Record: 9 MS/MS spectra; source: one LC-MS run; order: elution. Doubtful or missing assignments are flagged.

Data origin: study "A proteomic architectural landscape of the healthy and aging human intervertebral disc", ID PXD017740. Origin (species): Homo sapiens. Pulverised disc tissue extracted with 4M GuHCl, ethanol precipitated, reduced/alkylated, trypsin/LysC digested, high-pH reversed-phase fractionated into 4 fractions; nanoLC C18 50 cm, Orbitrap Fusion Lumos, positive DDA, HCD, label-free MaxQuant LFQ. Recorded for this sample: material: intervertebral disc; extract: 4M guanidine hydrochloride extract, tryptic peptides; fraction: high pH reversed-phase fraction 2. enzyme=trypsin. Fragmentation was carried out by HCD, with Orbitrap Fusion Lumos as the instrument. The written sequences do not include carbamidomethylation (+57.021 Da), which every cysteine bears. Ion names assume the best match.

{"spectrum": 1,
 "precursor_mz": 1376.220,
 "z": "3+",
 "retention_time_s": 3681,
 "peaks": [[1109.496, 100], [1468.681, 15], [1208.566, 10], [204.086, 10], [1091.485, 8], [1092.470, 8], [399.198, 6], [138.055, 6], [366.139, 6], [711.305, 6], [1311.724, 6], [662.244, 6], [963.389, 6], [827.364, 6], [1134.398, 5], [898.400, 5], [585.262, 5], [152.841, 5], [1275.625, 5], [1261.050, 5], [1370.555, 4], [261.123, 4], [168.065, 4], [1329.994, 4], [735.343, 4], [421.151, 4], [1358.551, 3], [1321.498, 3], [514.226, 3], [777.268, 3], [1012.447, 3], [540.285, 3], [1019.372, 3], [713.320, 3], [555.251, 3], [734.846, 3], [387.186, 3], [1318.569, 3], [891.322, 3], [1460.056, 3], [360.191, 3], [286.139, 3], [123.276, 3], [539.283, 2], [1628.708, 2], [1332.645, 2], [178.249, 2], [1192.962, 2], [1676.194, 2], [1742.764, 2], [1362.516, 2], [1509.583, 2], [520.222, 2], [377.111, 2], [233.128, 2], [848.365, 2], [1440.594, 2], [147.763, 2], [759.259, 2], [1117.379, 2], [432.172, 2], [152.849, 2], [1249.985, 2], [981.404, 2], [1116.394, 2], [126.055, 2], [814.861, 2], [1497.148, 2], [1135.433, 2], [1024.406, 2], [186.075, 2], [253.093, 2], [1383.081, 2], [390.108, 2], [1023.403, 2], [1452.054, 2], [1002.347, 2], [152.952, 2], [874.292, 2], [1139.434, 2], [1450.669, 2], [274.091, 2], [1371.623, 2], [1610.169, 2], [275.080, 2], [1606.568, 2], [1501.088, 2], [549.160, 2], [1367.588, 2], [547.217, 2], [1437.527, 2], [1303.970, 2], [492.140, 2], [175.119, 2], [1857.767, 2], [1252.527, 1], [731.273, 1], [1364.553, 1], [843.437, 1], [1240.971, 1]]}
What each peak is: 399.20 (y3 +HDK); 514.23 (y4 +D); 585.26 (y5 +A); 713.32 (y6 +Q); 827.36 (y7 +N); 898.40 (y8 +A); 1012.45 (y9 +N); 1109.50 (y10 +P); 555.25 (y10^2); 1208.57 (y11 +V); 1371.62 (y12 +Y); 1468.68 (y13 +P); 734.85 (y13^2); 1628.71 (y14 +C); 814.86 (y14^2); 1742.76 (y15 +N); 1857.77 (y16 +D); 1261.05 (y22^2); 1318.57 (y23^2 +D); 1383.08 (y24^2 +E); 1440.59 (y25^2 +D); 1497.15 (y26^2 +I); 286.14 (b3 +IGD); 387.19 (b4 +T); 547.22 (b5 +C); 662.24 (b6 +D); 777.27 (b7 +N(deam)); 891.32 (b8 +N); 1019.37 (b9 +Q); 1134.40 (b10 +D); 1362.52 (b12 +ID); 1606.57 (b14 +ED); 1192.96 (b21^2); 1249.99 (b22^2 +N); 1329.99 (b23^2 +C); 1460.06 (b25^2 +PY); 1509.58 (b26^2 +V); 1091.49 (y10-H2O); 1092.47 (y10-NH3); 1450.67 (y13-H2O); 1252.53 (y22-NH3^2); 1610.17 (y28-NH3^2); 759.26 (b7-H2O); 874.29 (b8-NH3); 1002.35 (b9-NH3); 1116.39 (b10-H2O); 1117.38 (b10-NH3); 1240.97 (b22-H2O^2); 1321.50 (b23-NH3^2); 1501.09 (b26-NH3^2); 1370.56 (parent-NH3^3); 233.13 (internal-PY-CO); 253.09 (internal-DH); 261.12 (internal-PY); 275.08 (internal-NC); 360.19 (internal-PYV); 377.11 (internal-DTC); 390.11 (internal-DNC); 421.15 (internal-CPY); 492.14 (internal-DTCD); 520.22 (internal-CPYV); 735.34 (y13^2 iso1)
Hits:
#1 IGDTCDN(deam)NQDIDEDGHQNNLDNCPYVPNANQADHDK | medium
#2 IGDTCDNN(deam)QDIDEDGHQNNLDNCPYVPNANQADHDK | very low
Too few site-determining ions to place the modification firmly.

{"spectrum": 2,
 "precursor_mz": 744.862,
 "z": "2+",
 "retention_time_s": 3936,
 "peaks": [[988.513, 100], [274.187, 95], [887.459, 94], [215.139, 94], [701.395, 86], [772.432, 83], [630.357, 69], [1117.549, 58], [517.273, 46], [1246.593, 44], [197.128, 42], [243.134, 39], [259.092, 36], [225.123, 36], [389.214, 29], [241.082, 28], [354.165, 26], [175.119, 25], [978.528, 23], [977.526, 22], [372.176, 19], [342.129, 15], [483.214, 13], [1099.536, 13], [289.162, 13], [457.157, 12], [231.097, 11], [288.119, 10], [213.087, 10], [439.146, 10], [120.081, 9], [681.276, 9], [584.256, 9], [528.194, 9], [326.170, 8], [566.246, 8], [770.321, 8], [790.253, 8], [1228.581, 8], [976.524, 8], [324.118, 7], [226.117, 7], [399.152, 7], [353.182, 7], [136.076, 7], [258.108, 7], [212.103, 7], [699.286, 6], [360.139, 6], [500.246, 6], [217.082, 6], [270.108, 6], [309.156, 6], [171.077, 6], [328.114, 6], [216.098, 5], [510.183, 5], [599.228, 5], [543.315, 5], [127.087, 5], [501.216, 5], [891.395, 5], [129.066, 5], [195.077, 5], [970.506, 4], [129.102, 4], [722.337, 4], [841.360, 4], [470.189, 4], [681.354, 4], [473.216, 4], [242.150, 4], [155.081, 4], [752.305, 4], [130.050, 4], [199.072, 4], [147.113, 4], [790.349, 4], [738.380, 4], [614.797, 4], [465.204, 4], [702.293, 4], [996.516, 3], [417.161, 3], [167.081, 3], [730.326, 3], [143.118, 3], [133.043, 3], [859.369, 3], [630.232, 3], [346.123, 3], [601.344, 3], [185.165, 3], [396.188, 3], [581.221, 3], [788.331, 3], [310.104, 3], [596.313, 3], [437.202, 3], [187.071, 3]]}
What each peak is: 175.12 (y1 +R); 274.19 (y2 +V); 389.21 (y3 +D); 517.27 (y4 +Q); 630.36 (y5 +L); 701.40 (y6 +A); 772.43 (y7 +A); 887.46 (y8 +N(deam)); 988.51 (y9 +T); 1117.55 (y10 +E); 1246.59 (y11 +Q(deam)); 243.13 (b2 +EL); 372.18 (b3 +Q(deam)); 501.22 (b4 +E); 788.33 (b7 +TN(deam)A); 859.37 (b8 +A); 500.25 (y4-NH3); 1099.54 (y10-H2O); 1228.58 (y11-H2O); 614.80 (y11-H2O^2); 225.12 (b2-H2O); 354.17 (b3-H2O); 483.21 (b4-H2O); 584.26 (b5-H2O); 699.29 (b6-H2O); 770.32 (b7-H2O); 841.36 (b8-H2O); 215.14 (a2); 187.07 (internal-N(deam)A); 199.07 (internal-TN(deam)-H2O); 213.09 (internal-ET-H2O); 217.08 (internal-TN(deam)); 231.10 (internal-ET); 241.08 (internal-Q(deam)E-H2O); 242.15 (internal-LQ); 258.11 (internal-N(deam)AA); 259.09 (internal-Q(deam)E); 270.11 (internal-TN(deam)A-H2O); 288.12 (internal-TN(deam)A); 328.11 (internal-ETN(deam)-H2O); 342.13 (internal-Q(deam)ET-H2O); 346.12 (internal-ETN(deam)); 360.14 (internal-Q(deam)ET); 417.16 (internal-ETN(deam)A)
Hits:
#1 ELQ(deam)ETN(deam)AALQDVR | high
Bond coverage: 11 of 12
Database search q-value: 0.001

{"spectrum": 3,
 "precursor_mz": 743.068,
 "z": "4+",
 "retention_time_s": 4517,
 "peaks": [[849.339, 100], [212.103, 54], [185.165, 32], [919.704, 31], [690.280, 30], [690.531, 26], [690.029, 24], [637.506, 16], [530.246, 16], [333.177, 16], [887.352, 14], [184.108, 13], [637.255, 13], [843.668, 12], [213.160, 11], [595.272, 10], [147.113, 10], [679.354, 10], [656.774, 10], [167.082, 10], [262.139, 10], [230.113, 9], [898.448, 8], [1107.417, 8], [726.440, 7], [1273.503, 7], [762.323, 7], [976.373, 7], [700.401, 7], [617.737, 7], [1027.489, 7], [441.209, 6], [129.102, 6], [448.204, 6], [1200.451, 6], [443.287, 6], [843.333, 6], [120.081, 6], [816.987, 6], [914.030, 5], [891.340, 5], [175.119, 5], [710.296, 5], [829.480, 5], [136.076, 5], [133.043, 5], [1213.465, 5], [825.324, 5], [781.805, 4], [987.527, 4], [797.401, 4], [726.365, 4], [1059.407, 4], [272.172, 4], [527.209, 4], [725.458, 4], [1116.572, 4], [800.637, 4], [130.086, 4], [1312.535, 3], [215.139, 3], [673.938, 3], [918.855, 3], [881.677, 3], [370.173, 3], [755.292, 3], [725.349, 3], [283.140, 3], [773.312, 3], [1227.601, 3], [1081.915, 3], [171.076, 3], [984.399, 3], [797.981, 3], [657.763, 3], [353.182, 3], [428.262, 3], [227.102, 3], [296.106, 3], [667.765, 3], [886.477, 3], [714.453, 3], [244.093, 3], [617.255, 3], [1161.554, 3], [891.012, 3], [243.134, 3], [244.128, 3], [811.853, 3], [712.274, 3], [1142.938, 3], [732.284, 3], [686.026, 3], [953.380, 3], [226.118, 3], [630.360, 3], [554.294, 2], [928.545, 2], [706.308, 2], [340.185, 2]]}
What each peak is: 147.11 (y1 +K); 262.14 (y2 +D); 333.18 (y3 +A); 448.20 (y4 +D); 595.27 (y5 +F); 710.30 (y6 +D); 825.32 (y7 +D); 953.38 (y8 +Q); 781.81 (y14^2); 673.94 (y18^3); 712.27 (y19^3 +D); 755.29 (y20^3 +E); 797.98 (y21^3 +Q); 816.99 (y22^3 +G); 1273.50 (y23^2 +P); 849.34 (y23^3); 887.35 (y24^3 +N); 919.70 (y25^3 +P); 690.03 (y25^4); 213.16 (b2 +LV); 129.10 (y1-H2O); 130.09 (y1-NH3); 244.13 (y2-H2O); 1059.41 (y19-NH3^2); 185.17 (a2); 283.14 (internal-PGQ); 527.21 (internal-PGQED); 120.08 (immonium F); 133.04 (immonium C(cam)); 690.28 (y25^4 iso1); 690.53 (y25^4 iso2)
Hits:
#1 LVPNPGQEDADRDGVGDVCQDDFDADK, carrying a sodium ion in place of a proton (+21.982 Da) at an undetermined site | fairly high

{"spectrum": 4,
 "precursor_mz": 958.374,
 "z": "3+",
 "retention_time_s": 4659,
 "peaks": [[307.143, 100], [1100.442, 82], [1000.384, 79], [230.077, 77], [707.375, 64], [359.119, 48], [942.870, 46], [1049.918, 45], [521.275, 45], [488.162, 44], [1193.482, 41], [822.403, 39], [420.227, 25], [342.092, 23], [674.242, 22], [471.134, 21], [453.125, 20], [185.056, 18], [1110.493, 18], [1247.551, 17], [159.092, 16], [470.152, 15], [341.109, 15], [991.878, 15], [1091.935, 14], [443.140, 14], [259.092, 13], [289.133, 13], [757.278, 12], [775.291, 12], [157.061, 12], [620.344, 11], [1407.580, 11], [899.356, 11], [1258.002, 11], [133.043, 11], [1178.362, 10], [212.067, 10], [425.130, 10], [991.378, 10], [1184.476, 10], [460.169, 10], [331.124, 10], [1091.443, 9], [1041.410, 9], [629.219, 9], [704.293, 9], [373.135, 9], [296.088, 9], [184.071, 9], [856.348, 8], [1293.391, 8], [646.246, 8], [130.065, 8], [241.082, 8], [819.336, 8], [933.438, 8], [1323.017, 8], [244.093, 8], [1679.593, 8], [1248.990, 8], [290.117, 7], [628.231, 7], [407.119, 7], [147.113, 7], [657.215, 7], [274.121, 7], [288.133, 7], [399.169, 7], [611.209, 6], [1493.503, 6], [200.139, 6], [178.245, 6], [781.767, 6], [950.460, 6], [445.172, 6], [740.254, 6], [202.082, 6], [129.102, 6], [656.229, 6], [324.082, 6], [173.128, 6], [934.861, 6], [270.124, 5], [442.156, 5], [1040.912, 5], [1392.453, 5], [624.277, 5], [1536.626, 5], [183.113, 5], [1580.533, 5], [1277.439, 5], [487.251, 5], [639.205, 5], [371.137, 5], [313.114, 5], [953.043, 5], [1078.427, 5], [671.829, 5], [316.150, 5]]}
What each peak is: 147.11 (y1 +K); 307.14 (y2 +C); 420.23 (y3 +I); 521.28 (y4 +T); 620.34 (y5 +V); 707.38 (y6 +S); 822.40 (y7 +N(deam)); 950.46 (y8 +Q); 1110.49 (y9 +C); 1247.55 (y10 +H); 624.28 (y10^2); 1407.58 (y11 +C); 704.29 (y11^2); 1536.63 (y12 +E); 819.34 (y13^2 +T); 899.36 (y14^2 +C); 942.87 (y15^2 +S); 1000.38 (y16^2 +D); 1049.92 (y17^2 +V); 1100.44 (y18^2 +T); 1193.48 (y19^2 +W); 1258.00 (y20^2 +E); 230.08 (b2 +N(deam)N); 359.12 (b3 +E); 488.16 (b4 +E); 674.24 (b5 +W); 775.29 (b6 +T); 129.10 (y1-H2O); 289.13 (y2-H2O); 290.12 (y2-NH3); 933.44 (y8-NH3); 991.38 (y16-H2O^2); 991.88 (y16-NH3^2); 1040.91 (y17-H2O^2); 1041.41 (y17-NH3^2); 1091.44 (y18-H2O^2); 1091.94 (y18-NH3^2); 1184.48 (y19-H2O^2); 1248.99 (y20-H2O^2); 212.07 (b2-H2O); 341.11 (b3-H2O); 342.09 (b3-NH3); 470.15 (b4-H2O); 471.13 (b4-NH3); 656.23 (b5-H2O); 657.22 (b5-NH3); 757.28 (b6-H2O); 856.35 (b7-H2O); 202.08 (a2); 331.12 (a3); 460.17 (a4); 646.25 (a5); 241.08 (internal-EE-H2O); 244.09 (internal-NE); 259.09 (internal-EE); 270.12 (internal-WT-H2O); 274.12 (internal-IC); 288.13 (internal-WT); 316.15 (internal-TVD); 373.14 (internal-NEE); 445.17 (internal-EEW); 133.04 (immonium C(cam)); 159.09 (immonium W)
Hits:
#1 N(deam)NEEWTVDSCTECHCQN(deam)SVTICK | low
#2 NN(deam)EEWTVDSCTECHCQN(deam)SVTICK | very low
Too few site-determining ions to place the modification firmly.

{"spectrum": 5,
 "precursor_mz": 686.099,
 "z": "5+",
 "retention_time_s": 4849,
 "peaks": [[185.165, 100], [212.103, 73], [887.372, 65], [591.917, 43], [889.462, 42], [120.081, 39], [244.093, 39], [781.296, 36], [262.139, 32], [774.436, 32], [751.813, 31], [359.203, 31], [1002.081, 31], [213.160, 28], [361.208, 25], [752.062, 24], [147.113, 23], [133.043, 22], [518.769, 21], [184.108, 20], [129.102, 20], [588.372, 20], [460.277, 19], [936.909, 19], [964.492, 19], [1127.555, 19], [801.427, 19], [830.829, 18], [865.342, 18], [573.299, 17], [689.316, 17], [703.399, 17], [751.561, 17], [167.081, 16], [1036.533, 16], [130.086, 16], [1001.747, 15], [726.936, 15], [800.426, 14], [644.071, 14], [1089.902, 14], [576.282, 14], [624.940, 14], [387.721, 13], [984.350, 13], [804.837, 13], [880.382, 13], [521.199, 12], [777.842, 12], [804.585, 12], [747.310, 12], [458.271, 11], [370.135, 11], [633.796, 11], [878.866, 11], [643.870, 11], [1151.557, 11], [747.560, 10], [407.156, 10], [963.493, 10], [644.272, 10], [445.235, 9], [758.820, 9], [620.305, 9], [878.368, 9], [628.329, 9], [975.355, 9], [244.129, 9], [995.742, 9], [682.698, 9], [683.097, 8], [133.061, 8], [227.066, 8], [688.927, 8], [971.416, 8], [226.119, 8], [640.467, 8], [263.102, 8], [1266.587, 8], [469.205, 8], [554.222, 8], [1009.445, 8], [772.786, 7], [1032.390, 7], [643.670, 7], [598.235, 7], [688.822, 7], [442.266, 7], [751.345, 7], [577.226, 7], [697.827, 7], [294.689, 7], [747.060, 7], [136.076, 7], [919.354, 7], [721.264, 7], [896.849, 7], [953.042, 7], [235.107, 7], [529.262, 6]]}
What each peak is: 147.11 (y1 +K); 262.14 (y2 +D); 361.21 (y3 +V); 460.28 (y4 +V); 588.37 (y5 +K); 294.69 (y5^2); 703.40 (y6 +D); 774.44 (y7 +A); 387.72 (y7^2); 889.46 (y8 +D); 445.24 (y8^2); 1036.53 (y9 +F); 518.77 (y9^2); 1151.56 (y10 +D); 576.28 (y10^2); 1266.59 (y11 +D); 633.80 (y11^2); 697.83 (y12^2 +Q); 777.84 (y13^2 +C); 1001.75 (y27^3); 643.67 (y29^5 +PN); 213.16 (b2 +LV); 751.81 (b14^2); 887.37 (b17^2 +VGD); 936.91 (b18^2 +V); 129.10 (y1-H2O); 130.09 (y1-NH3); 244.13 (y2-H2O); 442.27 (y4-H2O); 688.82 (y12-H2O^2); 689.32 (y12-NH3^2); 878.37 (b17-H2O^2); 878.87 (b17-NH3^2); 185.17 (a2); 682.70 (parent-NH3^5); 184.11 (internal-PN-CO); 212.10 (internal-PN); 235.11 (internal-DF-CO); 244.09 (internal-QD); 263.10 (internal-DF); 120.08 (immonium F); 133.04 (immonium C(cam)); 643.87 (y29^5 iso1); 644.07 (y29^5 iso2); 644.27 (y29^5 iso3); 1002.08 (y27^3 iso1)
Hits:
#1 LVPNPGQEDADRDGVGDVCQDDFDADKVVDK, carrying a calcium ion in place of two protons (+37.947 Da) at an undetermined site | fairly high

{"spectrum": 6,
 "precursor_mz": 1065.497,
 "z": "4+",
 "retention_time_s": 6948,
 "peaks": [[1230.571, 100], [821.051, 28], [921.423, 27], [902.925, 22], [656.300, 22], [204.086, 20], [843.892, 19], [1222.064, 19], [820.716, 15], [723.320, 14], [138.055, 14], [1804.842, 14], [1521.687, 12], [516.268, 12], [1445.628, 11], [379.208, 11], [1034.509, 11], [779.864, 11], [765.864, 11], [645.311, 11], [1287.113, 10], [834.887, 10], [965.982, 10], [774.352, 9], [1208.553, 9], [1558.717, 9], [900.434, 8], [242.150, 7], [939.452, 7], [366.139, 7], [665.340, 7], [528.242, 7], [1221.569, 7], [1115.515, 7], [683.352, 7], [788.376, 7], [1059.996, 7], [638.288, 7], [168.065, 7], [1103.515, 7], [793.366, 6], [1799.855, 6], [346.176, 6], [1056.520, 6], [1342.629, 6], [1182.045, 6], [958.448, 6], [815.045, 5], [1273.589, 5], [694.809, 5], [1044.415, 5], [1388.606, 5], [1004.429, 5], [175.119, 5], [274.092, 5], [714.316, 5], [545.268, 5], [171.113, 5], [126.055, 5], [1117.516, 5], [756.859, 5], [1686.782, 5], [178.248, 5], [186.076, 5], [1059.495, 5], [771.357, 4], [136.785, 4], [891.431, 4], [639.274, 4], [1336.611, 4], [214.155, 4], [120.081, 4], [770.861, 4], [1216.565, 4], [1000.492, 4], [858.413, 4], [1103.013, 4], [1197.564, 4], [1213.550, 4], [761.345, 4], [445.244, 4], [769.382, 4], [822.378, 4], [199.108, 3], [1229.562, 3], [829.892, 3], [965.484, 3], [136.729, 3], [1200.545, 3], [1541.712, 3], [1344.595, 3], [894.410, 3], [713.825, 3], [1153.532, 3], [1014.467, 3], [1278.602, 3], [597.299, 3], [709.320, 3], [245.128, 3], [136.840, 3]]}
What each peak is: none
Hits: unidentified

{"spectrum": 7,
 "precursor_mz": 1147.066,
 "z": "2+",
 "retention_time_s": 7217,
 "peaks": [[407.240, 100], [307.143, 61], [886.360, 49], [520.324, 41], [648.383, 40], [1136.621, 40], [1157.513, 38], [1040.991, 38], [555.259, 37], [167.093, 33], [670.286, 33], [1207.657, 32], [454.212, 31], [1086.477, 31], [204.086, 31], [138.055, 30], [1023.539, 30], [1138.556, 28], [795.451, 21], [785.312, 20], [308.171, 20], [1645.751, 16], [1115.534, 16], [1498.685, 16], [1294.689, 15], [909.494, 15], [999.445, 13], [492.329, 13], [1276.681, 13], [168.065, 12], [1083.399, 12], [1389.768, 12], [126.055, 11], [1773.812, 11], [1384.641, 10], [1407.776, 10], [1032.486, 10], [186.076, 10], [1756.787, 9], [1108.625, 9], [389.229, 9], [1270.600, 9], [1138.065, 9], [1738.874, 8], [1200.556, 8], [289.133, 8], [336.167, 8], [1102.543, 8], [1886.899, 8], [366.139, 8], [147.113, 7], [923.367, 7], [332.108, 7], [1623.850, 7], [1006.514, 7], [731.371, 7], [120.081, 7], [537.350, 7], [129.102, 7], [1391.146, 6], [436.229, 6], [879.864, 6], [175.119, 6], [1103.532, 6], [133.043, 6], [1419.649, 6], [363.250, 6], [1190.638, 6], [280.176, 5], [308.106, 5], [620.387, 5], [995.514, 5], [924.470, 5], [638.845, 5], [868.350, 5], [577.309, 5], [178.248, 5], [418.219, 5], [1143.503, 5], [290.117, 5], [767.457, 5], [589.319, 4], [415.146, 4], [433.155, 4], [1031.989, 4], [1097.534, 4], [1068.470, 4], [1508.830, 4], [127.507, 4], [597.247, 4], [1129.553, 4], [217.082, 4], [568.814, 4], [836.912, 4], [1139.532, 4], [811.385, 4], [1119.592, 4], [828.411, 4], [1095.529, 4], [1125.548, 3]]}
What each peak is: none
Hits: no reliable match

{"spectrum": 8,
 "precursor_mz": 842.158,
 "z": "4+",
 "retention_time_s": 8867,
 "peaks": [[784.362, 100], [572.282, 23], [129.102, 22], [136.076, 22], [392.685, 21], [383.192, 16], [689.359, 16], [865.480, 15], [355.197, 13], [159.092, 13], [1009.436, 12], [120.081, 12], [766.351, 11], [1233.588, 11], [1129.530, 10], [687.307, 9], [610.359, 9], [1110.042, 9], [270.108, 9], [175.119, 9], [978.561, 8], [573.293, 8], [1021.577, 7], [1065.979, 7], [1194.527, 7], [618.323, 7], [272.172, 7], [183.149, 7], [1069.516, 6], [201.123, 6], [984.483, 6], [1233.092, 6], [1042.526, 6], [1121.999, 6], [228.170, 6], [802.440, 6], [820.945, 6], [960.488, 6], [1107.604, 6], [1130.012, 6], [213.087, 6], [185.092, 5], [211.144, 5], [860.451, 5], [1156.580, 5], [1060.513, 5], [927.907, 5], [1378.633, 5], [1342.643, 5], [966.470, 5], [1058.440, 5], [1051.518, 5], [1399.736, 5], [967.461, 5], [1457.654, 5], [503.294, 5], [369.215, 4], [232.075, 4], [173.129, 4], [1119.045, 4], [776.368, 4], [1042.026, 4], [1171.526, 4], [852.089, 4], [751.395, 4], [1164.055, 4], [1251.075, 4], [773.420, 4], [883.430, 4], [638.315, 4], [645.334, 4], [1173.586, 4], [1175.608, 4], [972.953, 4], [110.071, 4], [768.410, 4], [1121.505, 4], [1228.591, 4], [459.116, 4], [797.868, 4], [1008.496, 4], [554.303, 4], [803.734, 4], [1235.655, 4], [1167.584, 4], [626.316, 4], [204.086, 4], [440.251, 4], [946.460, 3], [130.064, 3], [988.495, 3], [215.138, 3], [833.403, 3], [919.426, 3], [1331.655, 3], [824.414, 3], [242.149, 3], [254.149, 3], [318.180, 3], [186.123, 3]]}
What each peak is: 175.12 (y1 +R); 572.28 (y4 +SYF); 687.31 (y5 +D); 784.36 (y6 +P); 392.69 (y6^2); 883.43 (y7 +V); 984.48 (y8 +T); 1457.65 (y12); 797.87 (y13^2 +H); 927.91 (y15^2 +ME); 1009.44 (y16^2 +Y); 1065.98 (y17^2 +L); 1130.01 (y18^2 +Q); 1194.53 (y19^2 +E); 1251.08 (y20^2 +L); 1378.63 (y23^2 +PSA); 919.43 (y23^3); 228.17 (b2 +KV); 440.25 (b4 +PD); 610.36 (b6 +GL); 865.48 (b9 +PSA); 978.56 (b10 +L); 1107.60 (b11 +E); 554.30 (b11^2); 1235.66 (b12 +Q); 1060.51 (b19^2); 1110.04 (b20^2 +V); 766.35 (y6-H2O); 966.47 (y8-H2O); 967.46 (y8-NH3); 1129.53 (y9-H2O); 1228.59 (y10-H2O); 1342.64 (y11-H2O); 1121.51 (y18-NH3^2); 211.14 (b2-NH3); 946.46 (b17-NH3^2); 1233.09 (b22-H2O^2); 1233.59 (b22-NH3^2); 1331.66 (b24-NH3^2); 173.13 (internal-TV-CO); 185.09 (internal-PS); 201.12 (internal-TV); 213.09 (internal-PD); 242.15 (internal-QL); 270.11 (internal-PDG); 355.20 (internal-GLPS); 369.22 (internal-LPSA); 383.19 (internal-PDGL); 626.32 (internal-PSALEQ); 110.07 (immonium H); 120.08 (immonium F); 136.08 (immonium Y); 1122.00 (y18-NH3^2 iso1)
Hits:
#1 KVPDGLPSALEQLYMEHN(-nh3)NVYTVPDSYFR | low
#2 KVPDGLPSALEQLYMEHNN(-nh3)VYTVPDSYFR | very low
Too few site-determining ions to place the modification firmly.

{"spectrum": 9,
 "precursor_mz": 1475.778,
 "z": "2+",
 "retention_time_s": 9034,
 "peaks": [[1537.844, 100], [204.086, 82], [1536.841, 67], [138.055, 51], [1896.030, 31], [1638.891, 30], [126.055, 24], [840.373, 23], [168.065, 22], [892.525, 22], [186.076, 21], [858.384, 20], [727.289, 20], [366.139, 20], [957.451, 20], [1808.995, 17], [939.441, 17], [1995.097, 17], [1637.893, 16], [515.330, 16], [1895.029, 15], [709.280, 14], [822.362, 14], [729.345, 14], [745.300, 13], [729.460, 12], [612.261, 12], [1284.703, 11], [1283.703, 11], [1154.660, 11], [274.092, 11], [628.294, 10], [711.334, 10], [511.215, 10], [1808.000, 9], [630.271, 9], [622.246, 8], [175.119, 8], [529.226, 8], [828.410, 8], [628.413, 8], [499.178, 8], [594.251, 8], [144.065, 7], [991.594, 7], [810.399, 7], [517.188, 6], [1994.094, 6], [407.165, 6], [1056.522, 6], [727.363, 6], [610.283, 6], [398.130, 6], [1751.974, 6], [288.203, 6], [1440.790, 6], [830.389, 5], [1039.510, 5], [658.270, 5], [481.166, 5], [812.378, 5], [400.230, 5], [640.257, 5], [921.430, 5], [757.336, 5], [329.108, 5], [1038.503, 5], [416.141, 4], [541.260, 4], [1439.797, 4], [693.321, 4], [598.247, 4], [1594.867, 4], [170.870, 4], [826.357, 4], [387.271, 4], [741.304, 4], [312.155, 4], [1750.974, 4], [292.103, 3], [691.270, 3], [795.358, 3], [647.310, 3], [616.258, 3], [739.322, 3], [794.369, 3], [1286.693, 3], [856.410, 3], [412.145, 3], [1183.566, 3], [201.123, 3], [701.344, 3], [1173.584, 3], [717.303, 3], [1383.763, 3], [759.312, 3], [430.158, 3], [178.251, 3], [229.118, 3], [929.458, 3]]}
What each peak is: 175.12 (y1 +R); 288.20 (y2 +L); 387.27 (y3 +V); 515.33 (y4 +Q); 628.41 (y5 +I); 729.46 (y6 +T); 892.53 (y7 +Y); 991.59 (y8 +V); 1154.66 (y9 +Y); 1283.70 (y10 +E); 1439.80 (y12 +GV); 1536.84 (y13 +P); 1637.89 (y14 +T); 1750.97 (y15 +L); 1808.00 (y16 +G); 1895.03 (y17 +S); 1994.09 (y18 +V); 229.12 (b2 +EV); 312.16 (b3 +T(-h2o)); 658.27 (b7); 745.30 (b8 +S); 858.38 (b9 +I); 957.45 (b10 +V); 1056.52 (b11 +V); 640.26 (b7-H2O); 727.29 (b8-H2O); 840.37 (b9-H2O); 939.44 (b10-H2O); 1038.50 (b11-H2O); 201.12 (a2); 630.27 (a7); 717.30 (a8); 830.39 (a9); 929.46 (a10); 1039.51 (b11-H2O iso1); 1284.70 (y10 iso1); 1440.79 (y12 iso1); 1537.84 (y13 iso1); 1638.89 (y14 iso1); 1751.97 (y15 iso1); 1809.00 (y16 iso1); 1896.03 (y17 iso1)
Hits:
#1 EVT(-h2o)SDSGSIVVSGLTPGVEYVYTIQVLR | very low
#2 EVTSD(-h2o)SGSIVVSGLTPGVEYVYTIQVLR | very low
#3 EVTS(-h2o)DSGSIVVSGLTPGVEYVYTIQVLR | very low
#4 EVTSDS(-h2o)GSIVVSGLTPGVEYVYTIQVLR | very low
Too few site-determining ions to place the modification firmly.